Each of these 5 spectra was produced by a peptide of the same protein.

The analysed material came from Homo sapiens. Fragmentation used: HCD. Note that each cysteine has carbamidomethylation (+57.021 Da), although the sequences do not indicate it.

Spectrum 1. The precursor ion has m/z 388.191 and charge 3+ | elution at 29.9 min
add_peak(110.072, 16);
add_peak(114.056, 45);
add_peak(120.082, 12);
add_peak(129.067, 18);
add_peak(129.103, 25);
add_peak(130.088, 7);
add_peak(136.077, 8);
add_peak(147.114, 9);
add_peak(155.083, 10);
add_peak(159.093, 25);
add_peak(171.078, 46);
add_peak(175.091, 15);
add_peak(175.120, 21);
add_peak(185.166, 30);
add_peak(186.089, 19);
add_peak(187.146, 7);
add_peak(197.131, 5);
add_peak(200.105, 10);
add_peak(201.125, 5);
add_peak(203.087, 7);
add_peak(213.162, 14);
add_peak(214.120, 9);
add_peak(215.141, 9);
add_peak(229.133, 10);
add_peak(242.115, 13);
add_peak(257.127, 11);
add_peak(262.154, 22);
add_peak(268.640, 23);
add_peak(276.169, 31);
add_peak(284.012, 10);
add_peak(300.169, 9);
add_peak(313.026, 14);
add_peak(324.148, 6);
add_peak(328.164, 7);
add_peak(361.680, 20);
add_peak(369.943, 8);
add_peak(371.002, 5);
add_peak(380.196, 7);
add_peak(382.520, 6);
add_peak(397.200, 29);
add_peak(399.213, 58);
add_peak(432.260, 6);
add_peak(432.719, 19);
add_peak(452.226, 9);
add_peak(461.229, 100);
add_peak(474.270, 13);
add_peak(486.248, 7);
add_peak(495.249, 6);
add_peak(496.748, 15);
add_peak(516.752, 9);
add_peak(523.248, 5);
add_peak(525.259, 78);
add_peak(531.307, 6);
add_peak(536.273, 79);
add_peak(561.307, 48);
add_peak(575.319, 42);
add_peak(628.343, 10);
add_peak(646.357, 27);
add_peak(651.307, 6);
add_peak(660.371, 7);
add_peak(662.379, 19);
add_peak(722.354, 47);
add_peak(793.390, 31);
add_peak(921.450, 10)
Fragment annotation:
  175.120 y1
  262.154 y2
  399.213 y3
  536.273 y4
  268.640 y4++
  722.354 y5
  361.680 y5++
  793.390 y6
  397.200 y6++
  432.719 y7++
  921.450 y8
  461.229 y8++
  496.748 y9++
  525.259 y10++
  114.056 b1
  171.078 b2
  242.115 b3
  452.226 y8-H2O++
  214.120 a3
  382.520 precursor-NH3+++
  129.067 int. GA
  186.089 int. GAG
  200.105 int. AGA
  257.127 int. GAGA
  324.148 int. WH
  110.072 imm H
  159.093 imm W
Candidates, best first:
1) [Acetyl]-AGAGAAWHHSR: very high, 99%

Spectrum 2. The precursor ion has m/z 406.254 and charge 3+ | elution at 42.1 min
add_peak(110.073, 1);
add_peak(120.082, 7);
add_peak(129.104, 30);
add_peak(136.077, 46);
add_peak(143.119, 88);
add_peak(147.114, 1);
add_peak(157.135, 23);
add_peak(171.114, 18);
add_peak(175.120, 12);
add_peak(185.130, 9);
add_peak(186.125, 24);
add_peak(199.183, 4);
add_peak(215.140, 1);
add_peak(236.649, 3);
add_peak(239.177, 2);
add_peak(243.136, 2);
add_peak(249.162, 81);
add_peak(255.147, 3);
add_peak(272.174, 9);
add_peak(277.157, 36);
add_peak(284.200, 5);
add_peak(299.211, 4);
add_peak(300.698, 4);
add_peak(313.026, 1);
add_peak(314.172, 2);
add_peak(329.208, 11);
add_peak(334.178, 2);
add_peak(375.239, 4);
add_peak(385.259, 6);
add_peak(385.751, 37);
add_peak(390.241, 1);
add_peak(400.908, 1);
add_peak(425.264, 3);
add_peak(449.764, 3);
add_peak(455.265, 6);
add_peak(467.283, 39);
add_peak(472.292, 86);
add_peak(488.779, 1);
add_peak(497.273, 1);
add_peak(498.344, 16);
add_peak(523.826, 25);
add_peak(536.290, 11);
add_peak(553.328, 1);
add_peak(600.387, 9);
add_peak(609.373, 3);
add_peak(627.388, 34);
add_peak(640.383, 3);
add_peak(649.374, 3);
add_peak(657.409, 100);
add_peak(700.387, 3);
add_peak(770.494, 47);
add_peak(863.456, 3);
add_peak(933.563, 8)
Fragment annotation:
  175.120 y1
  375.239 y3
  472.292 y4
  236.649 y4++
  600.387 y5
  300.698 y5++
  657.409 y6
  329.208 y6++
  770.494 y7
  385.751 y7++
  933.563 y8
  467.283 y8++
  523.826 y9++
  171.114 b2
  284.200 b3
  455.265 y4-NH3
  640.383 y6-NH3
  143.119 a2
  186.125 int. GK
  249.162 int. IY-CO
  277.157 int. IY
  299.211 int. IGK
  334.178 int. YIG
  390.241 int. IIY
  136.077 imm Y
Candidates, best first:
1) GIIYIGKPSLR: very high, 99%

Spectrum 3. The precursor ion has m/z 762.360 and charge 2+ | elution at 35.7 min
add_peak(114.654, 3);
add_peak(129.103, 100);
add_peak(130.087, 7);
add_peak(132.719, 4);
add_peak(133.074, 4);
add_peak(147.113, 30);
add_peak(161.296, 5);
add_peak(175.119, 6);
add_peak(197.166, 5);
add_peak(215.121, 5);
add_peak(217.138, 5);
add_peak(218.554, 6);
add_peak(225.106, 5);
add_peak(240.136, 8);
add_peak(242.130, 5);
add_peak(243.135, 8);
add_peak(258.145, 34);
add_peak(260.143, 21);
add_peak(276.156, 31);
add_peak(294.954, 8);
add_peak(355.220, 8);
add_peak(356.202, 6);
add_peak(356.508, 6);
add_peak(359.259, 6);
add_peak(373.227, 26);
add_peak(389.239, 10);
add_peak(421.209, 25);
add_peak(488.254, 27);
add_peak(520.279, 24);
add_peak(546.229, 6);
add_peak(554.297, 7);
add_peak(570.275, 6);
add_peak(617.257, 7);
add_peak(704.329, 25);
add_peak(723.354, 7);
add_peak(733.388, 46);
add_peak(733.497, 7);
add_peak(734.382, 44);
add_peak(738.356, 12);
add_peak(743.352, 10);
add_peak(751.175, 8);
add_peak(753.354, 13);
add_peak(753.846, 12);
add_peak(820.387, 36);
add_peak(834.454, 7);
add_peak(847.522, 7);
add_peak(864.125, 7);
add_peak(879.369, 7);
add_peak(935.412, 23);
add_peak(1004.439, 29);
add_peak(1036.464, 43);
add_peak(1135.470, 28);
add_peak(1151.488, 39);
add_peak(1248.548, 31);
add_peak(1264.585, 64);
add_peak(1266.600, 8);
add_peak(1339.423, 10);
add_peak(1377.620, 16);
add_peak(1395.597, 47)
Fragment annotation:
  147.113 y1
  276.156 y2
  389.239 y3
  520.279 y4
  820.387 y7
  935.412 y8
  1036.464 y9
  1151.488 y10
  1264.585 y11
  1395.597 y12
  260.143 b2
  373.227 b3
  488.254 b4
  704.329 b6
  1004.439 b9
  1135.470 b10
  1248.548 b11
  1377.620 b12
  129.103 y1-H2O
  130.087 y1-NH3
  258.145 y2-H2O
  242.130 b2-H2O
  355.220 b3-H2O
  356.202 b3-NH3
  753.354 precursor-H2O++
  753.846 precursor-NH3++
  243.135 int. IE
Candidates, best first:
1) KMLDTDGNEMIEK: very high, 99%

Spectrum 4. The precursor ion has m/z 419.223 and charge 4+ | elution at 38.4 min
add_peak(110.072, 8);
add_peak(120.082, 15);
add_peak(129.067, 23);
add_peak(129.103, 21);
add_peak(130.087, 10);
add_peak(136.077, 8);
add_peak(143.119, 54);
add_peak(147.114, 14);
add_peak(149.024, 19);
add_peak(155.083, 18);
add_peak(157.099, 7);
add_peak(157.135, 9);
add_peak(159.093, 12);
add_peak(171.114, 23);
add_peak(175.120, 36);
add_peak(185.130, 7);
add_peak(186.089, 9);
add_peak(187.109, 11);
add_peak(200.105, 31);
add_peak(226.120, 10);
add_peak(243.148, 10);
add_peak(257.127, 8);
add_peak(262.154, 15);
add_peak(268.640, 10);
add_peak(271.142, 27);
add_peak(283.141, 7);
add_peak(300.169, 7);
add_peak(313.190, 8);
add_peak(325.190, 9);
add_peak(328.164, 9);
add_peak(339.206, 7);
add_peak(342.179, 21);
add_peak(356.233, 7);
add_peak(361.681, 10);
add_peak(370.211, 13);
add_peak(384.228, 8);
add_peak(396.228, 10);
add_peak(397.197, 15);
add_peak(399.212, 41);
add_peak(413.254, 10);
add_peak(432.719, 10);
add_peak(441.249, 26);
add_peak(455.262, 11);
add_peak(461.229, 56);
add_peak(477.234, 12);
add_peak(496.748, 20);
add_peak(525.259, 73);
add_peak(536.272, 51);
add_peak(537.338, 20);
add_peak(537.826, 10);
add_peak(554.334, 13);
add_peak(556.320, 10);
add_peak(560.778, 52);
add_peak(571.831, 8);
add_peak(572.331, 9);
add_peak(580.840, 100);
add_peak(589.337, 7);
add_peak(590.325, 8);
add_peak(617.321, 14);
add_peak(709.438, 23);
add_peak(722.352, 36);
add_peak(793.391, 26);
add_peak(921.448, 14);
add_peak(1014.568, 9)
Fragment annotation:
  175.120 y1
  262.154 y2
  399.212 y3
  536.272 y4
  268.640 y4++
  722.352 y5
  361.681 y5++
  793.391 y6
  397.197 y6++
  432.719 y7++
  921.448 y8
  461.229 y8++
  496.748 y9++
  525.259 y10++
  560.778 y11++
  617.321 y12++
  171.114 b2
  370.211 b5
  441.249 b6
  554.334 b7
  143.119 a2
  413.254 a6
  129.067 int. AG
  157.135 int. AL-CO
  185.130 int. AL
  186.089 int. GAG
  200.105 int. AGA
  257.127 int. AGAG
  271.142 int. AGAA
  313.190 int. GAAL
  110.072 imm H
  159.093 imm W
Candidates, best first:
1) AVAGAALAGAGAAWHHSR: very high, 99%

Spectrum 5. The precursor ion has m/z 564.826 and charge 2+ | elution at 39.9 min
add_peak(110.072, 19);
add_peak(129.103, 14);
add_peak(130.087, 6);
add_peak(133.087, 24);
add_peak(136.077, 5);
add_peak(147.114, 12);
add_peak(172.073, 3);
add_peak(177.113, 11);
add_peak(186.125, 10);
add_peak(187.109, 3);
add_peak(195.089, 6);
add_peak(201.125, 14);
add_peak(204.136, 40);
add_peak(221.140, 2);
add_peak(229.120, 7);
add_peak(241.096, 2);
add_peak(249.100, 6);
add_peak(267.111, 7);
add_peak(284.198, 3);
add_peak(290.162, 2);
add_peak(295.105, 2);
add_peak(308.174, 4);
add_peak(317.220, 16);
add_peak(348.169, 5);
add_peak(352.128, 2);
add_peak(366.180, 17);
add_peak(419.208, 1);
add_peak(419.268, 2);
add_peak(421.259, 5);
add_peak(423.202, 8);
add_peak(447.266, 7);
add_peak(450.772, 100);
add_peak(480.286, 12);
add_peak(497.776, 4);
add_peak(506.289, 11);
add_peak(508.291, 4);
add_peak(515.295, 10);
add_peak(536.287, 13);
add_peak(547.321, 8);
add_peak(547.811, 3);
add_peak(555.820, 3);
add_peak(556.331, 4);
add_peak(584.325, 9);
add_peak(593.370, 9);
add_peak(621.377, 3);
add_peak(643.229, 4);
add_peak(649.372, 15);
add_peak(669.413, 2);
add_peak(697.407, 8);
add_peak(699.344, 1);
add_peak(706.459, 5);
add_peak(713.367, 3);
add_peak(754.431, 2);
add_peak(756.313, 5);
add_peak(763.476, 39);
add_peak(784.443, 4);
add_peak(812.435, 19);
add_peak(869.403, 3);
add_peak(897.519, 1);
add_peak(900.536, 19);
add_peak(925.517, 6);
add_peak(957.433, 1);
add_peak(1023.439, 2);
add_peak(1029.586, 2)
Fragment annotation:
  147.114 y1
  204.136 y2
  317.220 y3
  480.286 y4
  593.370 y5
  706.459 y6
  763.476 y7
  900.536 y8
  450.772 y8++
  1029.586 y9
  515.295 y9++
  229.120 b2
  366.180 b3
  423.202 b4
  536.287 b5
  649.372 b6
  812.435 b7
  925.517 b8
  129.103 y1-H2O
  130.087 y1-NH3
  186.125 y2-H2O
  187.109 y2-NH3
  506.289 y9-H2O++
  348.169 b3-H2O
  201.125 a2
  508.291 a5
  621.377 a6
  784.443 a7
  555.820 precursor-H2O++
  195.089 int. HG
  249.100 int. EH-H2O
  267.111 int. EH
  284.198 int. GII
  308.174 int. HGI
  421.259 int. HGII
  447.266 int. GIIY
  110.072 imm H
  136.077 imm Y
Candidates, best first:
1) VEHGIIYIGK: very high, 99%

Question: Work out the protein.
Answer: Calcium uptake protein 2, mitochondrial (MICU2, Q8IYU8).

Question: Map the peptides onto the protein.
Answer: AVAGAALAGAGAAWHHSR (38-55), AGAGAAWHHSR (45-55), VEHGIIYIGK (73-82), GIIYIGKPSLR (76-86), KMLDTDGNEMIEK (182-194).

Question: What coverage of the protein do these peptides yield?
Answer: Residues covered: 45; residues in the protein: 434; coverage: 10%.